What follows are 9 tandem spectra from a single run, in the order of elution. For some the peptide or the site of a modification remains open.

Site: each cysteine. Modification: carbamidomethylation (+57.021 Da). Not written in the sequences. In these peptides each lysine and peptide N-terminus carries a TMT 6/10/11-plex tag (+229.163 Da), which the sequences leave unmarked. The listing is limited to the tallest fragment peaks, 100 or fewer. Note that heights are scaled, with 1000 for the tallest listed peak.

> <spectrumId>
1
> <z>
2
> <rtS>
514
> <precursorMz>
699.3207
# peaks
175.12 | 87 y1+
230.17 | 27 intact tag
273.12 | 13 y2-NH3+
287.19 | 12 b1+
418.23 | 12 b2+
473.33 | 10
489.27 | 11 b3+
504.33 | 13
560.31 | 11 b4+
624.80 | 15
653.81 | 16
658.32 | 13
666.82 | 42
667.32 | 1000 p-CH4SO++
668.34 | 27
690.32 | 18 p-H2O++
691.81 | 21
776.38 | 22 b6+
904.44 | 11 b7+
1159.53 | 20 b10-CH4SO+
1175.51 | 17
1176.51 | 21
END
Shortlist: {"GMAASEQGM[+15.9949]DR": "good"}
Matched intensity: 86%
Protein: Uridylate kinase (pyrH, A0ABX6NEZ3)
Location: 60-70

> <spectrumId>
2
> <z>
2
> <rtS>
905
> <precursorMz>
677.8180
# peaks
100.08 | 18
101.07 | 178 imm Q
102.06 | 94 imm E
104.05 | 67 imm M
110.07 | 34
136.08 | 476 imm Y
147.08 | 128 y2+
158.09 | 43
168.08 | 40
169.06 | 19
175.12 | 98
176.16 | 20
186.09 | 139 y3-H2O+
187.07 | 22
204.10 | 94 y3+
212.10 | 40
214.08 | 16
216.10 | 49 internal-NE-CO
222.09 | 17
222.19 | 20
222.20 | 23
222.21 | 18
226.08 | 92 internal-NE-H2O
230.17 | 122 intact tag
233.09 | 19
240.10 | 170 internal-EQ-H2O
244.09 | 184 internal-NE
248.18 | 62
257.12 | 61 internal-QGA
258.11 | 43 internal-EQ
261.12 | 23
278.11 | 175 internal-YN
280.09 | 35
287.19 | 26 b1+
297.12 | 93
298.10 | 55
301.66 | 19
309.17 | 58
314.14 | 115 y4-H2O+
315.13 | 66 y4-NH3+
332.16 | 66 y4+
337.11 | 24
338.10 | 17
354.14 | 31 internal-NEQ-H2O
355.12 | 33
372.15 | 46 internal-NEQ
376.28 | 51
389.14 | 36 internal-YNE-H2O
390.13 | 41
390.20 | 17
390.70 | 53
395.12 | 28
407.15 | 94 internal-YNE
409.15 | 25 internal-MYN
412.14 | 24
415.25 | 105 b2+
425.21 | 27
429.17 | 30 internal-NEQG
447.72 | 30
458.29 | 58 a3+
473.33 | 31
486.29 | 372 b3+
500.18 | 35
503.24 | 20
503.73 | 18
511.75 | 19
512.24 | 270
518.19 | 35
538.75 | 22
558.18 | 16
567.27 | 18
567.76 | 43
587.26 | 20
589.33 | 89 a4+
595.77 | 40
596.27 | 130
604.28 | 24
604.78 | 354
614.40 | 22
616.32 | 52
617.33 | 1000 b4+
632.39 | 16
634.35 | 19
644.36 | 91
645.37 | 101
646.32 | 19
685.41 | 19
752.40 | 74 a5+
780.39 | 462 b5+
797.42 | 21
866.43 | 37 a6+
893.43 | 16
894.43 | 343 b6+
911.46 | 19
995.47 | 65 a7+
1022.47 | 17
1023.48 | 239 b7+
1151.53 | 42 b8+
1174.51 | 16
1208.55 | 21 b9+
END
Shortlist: {"GQAMYNEQGAG": "firm"}
Matched intensity: 67%
Protein: Putative glutamine transport system permease protein GlnP (DQK91_17575, A0A6P1ZCD7)
Location: 264-274

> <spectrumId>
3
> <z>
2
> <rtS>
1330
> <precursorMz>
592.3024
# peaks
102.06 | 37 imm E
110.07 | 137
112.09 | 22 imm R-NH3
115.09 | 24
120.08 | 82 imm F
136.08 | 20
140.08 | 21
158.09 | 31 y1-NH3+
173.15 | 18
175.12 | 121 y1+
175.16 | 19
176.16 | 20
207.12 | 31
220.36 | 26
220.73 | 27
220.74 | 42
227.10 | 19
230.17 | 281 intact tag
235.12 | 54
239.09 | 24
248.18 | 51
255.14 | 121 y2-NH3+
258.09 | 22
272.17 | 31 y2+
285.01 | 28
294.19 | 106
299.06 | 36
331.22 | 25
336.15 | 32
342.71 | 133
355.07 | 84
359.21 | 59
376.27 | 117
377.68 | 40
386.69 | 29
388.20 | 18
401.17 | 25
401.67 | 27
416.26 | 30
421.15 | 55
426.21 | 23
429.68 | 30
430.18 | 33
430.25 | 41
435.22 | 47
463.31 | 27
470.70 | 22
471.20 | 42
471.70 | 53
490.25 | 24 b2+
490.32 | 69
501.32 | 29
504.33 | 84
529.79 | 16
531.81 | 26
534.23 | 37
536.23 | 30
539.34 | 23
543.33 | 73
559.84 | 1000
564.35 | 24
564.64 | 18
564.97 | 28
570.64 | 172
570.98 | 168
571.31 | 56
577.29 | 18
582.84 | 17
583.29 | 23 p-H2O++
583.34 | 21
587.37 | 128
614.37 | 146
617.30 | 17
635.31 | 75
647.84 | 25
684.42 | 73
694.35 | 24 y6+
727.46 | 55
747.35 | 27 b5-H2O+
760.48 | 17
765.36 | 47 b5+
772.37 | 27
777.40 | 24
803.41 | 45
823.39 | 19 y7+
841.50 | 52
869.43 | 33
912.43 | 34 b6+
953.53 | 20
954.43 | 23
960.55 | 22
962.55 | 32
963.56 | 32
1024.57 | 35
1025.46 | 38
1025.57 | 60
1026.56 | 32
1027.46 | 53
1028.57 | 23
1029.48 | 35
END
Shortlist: {"MESSTFPR": "good"}
Matched intensity: 16%
Protein: Aminotransferase (DQK91_00465, A0A6P1ZKY0)
Location: 1-8

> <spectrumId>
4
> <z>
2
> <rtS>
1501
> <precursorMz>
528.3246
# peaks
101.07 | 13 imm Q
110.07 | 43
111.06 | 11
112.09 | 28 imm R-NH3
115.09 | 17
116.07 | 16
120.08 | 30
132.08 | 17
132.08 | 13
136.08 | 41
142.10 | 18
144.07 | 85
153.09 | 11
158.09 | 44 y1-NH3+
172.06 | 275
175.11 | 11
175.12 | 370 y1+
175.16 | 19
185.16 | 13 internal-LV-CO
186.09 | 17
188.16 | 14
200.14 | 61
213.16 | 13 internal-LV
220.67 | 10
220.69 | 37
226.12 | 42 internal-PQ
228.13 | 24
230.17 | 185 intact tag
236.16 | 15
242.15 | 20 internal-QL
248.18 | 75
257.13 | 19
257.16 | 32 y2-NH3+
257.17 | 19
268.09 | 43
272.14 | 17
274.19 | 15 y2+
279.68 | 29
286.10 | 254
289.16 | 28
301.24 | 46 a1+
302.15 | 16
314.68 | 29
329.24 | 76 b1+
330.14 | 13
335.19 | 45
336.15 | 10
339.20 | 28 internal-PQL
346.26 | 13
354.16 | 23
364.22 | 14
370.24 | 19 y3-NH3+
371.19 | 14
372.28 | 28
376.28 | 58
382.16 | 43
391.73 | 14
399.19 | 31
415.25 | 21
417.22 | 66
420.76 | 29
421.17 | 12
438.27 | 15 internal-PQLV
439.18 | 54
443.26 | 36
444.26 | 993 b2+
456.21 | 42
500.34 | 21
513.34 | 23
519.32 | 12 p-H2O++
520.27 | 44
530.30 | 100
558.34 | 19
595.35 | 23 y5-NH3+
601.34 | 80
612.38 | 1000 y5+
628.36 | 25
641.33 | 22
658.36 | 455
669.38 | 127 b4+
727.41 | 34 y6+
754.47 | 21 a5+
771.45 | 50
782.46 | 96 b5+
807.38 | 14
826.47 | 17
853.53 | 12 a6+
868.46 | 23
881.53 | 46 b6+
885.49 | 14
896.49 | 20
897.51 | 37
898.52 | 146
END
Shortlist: {"VDPQLVR": "tentative"}

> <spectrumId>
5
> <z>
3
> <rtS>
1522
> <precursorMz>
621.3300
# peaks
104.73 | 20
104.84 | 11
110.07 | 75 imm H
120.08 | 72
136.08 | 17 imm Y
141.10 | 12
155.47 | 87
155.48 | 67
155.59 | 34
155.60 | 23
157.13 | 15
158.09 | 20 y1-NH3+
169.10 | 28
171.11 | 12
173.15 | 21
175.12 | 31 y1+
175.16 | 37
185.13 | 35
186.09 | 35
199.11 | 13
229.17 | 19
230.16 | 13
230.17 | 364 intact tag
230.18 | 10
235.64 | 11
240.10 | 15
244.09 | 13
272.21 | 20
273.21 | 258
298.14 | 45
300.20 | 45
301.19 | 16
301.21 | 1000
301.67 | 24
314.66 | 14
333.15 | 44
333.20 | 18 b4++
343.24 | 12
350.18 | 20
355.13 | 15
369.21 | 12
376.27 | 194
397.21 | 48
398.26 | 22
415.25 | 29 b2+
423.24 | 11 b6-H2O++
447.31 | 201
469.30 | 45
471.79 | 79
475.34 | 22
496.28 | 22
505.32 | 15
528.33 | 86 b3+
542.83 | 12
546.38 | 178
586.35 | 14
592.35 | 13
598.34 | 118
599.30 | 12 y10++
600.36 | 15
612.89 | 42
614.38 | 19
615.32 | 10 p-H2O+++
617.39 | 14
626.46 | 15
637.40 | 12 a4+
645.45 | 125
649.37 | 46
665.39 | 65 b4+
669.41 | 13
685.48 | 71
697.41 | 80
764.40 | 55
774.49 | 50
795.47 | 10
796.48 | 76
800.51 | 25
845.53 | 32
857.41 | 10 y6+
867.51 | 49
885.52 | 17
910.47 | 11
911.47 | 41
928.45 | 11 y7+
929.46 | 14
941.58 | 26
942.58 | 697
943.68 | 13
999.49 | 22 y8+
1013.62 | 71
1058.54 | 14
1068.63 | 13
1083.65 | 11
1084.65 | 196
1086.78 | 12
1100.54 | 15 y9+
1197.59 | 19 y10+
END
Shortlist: {"NAIHPTAANYYLER": "good"}
Matched intensity: 14%

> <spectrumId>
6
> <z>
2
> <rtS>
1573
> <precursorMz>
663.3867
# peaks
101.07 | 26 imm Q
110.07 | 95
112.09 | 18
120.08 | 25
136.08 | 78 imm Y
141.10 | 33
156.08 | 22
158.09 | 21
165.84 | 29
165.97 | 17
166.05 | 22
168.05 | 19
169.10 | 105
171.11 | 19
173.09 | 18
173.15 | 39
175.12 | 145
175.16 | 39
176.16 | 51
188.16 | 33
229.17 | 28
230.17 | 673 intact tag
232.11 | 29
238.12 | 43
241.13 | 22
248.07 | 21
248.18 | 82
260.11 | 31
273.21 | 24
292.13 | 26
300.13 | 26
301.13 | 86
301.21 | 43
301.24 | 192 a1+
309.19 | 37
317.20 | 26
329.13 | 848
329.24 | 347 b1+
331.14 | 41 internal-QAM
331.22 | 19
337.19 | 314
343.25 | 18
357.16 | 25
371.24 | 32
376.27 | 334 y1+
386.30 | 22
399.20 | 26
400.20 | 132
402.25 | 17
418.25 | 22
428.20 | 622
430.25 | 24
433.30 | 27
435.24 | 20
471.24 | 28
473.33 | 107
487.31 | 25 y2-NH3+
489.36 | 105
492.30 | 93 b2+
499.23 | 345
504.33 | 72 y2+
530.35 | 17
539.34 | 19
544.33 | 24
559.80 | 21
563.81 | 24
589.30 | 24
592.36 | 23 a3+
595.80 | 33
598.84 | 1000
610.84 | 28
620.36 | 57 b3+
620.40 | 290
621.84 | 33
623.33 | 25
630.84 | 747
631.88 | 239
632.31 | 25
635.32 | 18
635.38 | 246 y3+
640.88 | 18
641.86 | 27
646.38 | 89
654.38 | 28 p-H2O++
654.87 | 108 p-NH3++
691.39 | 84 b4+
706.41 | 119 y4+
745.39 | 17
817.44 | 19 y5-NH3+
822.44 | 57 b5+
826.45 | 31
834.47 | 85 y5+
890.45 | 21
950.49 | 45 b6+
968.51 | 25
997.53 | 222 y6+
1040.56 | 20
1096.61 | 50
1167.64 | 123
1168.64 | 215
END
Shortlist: {"VYQAMQK": "firm"}
Matched intensity: 29%
Protein: Elongation factor G (fusA, A0A6P1ZPD8)
Location: 414-420

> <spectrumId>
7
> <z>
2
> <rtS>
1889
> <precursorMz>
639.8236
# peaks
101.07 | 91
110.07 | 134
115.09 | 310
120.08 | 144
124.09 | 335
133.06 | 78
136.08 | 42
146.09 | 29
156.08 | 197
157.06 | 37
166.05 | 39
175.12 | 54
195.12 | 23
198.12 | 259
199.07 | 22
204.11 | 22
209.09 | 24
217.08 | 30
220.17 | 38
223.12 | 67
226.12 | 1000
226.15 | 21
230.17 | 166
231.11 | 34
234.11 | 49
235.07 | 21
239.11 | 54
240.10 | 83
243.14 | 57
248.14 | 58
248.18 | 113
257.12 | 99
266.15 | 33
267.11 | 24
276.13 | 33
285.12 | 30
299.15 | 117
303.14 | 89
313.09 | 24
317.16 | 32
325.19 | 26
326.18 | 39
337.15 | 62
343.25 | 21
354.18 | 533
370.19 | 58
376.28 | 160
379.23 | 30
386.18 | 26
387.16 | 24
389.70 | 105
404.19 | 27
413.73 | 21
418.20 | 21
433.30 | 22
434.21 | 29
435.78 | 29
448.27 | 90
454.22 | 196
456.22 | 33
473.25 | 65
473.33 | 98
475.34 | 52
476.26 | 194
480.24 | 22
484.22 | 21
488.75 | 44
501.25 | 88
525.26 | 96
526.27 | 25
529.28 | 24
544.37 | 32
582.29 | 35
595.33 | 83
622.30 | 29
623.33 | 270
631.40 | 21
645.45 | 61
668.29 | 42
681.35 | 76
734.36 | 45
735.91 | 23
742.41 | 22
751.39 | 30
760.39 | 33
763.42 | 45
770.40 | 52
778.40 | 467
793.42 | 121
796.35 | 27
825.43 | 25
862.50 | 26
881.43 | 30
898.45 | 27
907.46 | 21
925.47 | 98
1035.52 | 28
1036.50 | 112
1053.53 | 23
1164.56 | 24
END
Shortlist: no reliable match

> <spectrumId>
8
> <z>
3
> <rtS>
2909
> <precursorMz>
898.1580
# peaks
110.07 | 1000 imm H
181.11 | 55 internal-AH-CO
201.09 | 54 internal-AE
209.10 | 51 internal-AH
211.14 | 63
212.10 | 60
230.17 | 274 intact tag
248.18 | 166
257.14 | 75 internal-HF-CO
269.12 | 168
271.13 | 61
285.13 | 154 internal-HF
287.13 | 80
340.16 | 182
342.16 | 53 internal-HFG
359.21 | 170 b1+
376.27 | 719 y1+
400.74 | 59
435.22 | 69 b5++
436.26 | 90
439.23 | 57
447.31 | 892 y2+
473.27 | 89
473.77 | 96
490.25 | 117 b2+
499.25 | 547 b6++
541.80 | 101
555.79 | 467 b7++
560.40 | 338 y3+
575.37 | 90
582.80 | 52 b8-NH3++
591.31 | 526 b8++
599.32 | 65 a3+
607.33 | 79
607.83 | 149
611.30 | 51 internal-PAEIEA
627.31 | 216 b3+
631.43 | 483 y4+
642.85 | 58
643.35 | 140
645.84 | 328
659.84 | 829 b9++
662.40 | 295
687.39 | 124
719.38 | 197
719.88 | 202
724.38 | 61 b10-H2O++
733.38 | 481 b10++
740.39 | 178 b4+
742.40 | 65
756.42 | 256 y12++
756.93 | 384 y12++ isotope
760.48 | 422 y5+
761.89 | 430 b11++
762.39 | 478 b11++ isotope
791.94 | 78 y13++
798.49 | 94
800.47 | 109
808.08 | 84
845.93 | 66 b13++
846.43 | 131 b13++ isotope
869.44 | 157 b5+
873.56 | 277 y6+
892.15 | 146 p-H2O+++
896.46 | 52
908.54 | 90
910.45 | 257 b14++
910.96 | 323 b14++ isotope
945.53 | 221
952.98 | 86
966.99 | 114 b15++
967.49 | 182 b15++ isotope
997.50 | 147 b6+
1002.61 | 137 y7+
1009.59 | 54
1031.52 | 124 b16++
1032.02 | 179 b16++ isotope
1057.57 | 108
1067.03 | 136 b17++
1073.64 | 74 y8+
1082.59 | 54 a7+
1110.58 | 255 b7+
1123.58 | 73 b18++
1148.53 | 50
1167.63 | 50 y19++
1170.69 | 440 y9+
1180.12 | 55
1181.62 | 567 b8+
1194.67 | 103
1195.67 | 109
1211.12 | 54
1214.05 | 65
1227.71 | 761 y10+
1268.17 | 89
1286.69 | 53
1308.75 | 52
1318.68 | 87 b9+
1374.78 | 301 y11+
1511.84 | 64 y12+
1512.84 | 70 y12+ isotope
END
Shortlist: {"EMHIEQLAHFGPAEIEAIAK": "firm"}
Matched intensity: 77%
Protein: Type I-E CRISPR-associated protein Cas7/Cse4/CasC (cas7e, A0ABX6ND85)
Location: 151-170

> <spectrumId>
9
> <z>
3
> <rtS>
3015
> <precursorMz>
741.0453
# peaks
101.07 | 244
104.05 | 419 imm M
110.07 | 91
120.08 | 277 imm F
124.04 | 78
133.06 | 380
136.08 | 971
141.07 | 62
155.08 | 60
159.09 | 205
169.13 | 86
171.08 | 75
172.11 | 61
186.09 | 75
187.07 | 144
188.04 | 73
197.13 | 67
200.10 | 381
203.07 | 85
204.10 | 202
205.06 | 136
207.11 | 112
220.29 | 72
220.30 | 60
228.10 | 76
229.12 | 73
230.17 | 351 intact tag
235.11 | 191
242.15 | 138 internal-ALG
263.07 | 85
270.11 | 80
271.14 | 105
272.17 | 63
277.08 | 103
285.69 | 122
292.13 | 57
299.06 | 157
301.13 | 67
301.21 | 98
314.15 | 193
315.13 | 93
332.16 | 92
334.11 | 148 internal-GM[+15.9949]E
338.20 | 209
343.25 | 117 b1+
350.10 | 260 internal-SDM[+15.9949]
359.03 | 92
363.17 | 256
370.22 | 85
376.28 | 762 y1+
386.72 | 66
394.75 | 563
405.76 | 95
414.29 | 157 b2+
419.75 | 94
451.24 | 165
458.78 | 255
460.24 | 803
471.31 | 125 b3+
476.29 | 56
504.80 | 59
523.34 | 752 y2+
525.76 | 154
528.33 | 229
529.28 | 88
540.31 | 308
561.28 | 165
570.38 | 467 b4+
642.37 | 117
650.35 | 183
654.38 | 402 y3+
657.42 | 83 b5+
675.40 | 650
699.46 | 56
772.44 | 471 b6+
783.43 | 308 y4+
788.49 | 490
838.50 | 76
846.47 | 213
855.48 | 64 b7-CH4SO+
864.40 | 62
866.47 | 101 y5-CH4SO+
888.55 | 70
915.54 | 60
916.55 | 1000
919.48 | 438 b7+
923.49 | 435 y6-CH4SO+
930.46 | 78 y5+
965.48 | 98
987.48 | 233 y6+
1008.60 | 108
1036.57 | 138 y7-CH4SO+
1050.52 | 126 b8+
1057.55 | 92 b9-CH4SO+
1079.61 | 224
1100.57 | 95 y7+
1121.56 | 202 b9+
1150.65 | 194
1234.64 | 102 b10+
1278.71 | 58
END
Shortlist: {"IAGVSDM[+15.9949]MALGM[+15.9949]EMFK": "firm"}
Matched intensity: 36%
Protein: inorganic diphosphatase (DQK91_20870, A0A6M4XCM7)
Location: 169-184

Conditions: The biological material was derived from Oceanidesulfovibrio marinus. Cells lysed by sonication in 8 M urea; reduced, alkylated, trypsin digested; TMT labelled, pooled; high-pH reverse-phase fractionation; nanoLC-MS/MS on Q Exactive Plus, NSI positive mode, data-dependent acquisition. Digestion protease: trypsin. Recorded with HCD fragmentation (instrument: Q Exactive Plus).